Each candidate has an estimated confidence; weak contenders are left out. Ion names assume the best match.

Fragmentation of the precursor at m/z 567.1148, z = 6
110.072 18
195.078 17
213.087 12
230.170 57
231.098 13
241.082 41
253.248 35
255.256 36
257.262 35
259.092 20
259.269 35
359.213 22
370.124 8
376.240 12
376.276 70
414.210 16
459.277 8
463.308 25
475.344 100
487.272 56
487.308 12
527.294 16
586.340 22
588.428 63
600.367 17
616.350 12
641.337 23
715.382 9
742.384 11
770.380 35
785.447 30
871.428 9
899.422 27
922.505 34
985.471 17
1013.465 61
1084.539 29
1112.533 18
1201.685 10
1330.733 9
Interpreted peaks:
  376.28 y1
  230.17 cleaved tag
  487.27 b2
  922.51 y6
  785.45 y5
  463.31 y2
  359.21 b1
  586.34 b3
  110.07 immonium H
  600.37 y3
  616.35 int EEK[+229.1629]
  1201.69 b6
  1330.73 b7
  715.38 b4
  459.28 a2
Best hit: [+229.1629]-EQVEEK[+229.1629]EEEEEEEEEIHGQHSK[+229.1629]
Match probability: 99%
Chemical formula: C134[13C]12H228N33[15N]3O56
Calculated mass: 3396.6414 Da
Mass error: +1.1 ppm
Cleavages seen: 11 of 21
Source protein: Cupin type-1 domain-containing protein (KIW84_061704, A0A9D4W4Y0)
Residues: 370-391
Protein's organism: Pisum sativum
Precursor neutral mass: 3396.645 Da

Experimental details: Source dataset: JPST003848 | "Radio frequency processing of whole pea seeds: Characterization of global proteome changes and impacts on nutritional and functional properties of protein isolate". The sample under study is from Lathyrus oleraceus subsp. oleraceus. Sample details: material: seed protein isolate. Digestion of the proteins employed trypsin. Measured on Q Exactive.